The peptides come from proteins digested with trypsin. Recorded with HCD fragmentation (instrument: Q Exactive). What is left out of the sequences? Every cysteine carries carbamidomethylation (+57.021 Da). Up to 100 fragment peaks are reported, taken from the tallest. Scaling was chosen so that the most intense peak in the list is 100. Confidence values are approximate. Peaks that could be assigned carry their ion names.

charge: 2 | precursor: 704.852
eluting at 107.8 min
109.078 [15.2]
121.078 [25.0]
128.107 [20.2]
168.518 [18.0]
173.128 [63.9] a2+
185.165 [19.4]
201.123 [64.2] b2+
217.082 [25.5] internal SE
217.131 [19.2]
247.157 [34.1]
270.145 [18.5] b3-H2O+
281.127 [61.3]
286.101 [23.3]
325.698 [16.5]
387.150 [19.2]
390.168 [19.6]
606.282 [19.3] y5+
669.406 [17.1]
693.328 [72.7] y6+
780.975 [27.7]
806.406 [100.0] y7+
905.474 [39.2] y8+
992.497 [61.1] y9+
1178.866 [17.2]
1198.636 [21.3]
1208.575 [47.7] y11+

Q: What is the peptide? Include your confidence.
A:
1) VTSESVISSGWEK, confident